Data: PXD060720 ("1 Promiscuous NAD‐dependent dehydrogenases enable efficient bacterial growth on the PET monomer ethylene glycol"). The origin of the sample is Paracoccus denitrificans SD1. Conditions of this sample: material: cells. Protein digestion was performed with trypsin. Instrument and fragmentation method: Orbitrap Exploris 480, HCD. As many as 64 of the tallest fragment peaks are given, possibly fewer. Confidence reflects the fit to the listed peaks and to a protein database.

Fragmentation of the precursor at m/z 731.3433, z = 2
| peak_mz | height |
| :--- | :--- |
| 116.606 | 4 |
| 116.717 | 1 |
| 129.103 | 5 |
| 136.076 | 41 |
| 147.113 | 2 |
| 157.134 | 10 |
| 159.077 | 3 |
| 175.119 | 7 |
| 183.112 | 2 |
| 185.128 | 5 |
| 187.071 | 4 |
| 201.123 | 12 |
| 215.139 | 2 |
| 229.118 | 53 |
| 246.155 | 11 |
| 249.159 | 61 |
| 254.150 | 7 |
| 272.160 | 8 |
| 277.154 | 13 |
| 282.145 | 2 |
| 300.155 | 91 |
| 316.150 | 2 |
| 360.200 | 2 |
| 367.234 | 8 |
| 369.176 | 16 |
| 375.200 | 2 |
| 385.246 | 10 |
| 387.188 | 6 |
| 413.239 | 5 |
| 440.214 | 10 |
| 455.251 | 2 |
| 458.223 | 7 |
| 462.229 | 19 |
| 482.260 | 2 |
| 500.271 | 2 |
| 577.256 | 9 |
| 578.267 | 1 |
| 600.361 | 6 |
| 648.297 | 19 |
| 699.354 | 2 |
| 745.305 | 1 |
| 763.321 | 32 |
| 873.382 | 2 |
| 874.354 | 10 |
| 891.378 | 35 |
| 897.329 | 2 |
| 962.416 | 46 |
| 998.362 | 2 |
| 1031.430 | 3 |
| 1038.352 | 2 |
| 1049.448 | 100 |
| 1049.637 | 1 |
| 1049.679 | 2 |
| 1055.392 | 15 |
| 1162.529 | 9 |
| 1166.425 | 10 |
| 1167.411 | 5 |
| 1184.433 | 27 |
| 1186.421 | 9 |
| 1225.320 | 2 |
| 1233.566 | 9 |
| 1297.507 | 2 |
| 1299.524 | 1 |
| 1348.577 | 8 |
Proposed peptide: IDALSAQDADSEAR (almost certain)
Theoretical neutral mass: 1460.6743 Da; Matched intensity: 65%; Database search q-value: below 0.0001; Neutral mass: 1460.672 Da; Stretches of unproven order: I1-D2
Explained peaks:
| m/z | ion |
|---|---|
| 175.119 | y1 |
| 246.155 | y2 |
| 375.200 | y3 |
| 462.229 | y4 |
| 577.256 | y5 |
| 648.297 | y6 |
| 763.321 | y7 |
| 891.378 | y8 |
| 962.416 | y9 |
| 1049.448 | y10 |
| 1162.529 | y11 |
| 1233.566 | y12 |
| 229.118 | b2 |
| 300.155 | b3 |
| 413.239 | b4 |
| 500.271 | b5 |
| 745.305 | y7-18 |
| 874.354 | y8-17 |
| 1031.430 | y10-18 |
| 282.145 | b3-18 |
| 482.260 | b5-18 |
| 201.123 | a2 |
| 272.160 | a3 |
| 385.246 | a4 |
| 157.134 | int(AL-28) |
| 159.077 | int(SA) |
| 185.128 | int(AL) |
| 187.071 | int(DA) |
| 387.188 | int(DALS) |